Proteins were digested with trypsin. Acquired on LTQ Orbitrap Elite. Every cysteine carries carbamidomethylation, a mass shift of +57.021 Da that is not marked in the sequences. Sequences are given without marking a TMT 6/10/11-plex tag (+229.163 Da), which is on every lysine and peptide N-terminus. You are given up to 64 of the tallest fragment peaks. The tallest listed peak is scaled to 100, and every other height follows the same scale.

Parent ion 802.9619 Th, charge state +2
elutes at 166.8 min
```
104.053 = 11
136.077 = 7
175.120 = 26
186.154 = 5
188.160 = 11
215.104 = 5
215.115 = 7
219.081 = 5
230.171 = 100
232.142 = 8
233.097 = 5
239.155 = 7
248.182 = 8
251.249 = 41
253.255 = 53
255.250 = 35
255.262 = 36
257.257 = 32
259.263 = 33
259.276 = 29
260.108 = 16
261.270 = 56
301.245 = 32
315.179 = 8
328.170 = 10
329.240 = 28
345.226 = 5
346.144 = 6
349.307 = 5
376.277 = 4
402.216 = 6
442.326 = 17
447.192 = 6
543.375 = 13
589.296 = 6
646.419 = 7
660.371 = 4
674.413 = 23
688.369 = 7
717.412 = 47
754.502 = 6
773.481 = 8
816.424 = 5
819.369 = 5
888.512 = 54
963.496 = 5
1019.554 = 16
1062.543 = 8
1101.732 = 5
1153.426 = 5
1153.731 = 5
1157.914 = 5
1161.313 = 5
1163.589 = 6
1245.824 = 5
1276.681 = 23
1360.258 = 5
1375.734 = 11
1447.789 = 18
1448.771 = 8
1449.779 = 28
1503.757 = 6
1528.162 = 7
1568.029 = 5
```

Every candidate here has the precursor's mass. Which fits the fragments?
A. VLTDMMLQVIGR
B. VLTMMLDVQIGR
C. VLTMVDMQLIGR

The answer is C. b and y ions matched in the spectrum: 9 for A, 10 for B and 14 for C.

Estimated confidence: 99%
Interpreted peaks:
175.120  y1
232.142  y2
345.226  y3
717.412  y6
1062.543  y9
1163.589  y10
1276.681  y11
329.240  b1
442.326  b2
543.375  b3
674.413  b4
773.481  b5
888.512  b6
1019.554  b7
215.115  y2-NH3
301.245  a1
646.419  a4
346.144  internal MVD
447.192  internal TMVD
104.053  immonium M
230.171  tag ion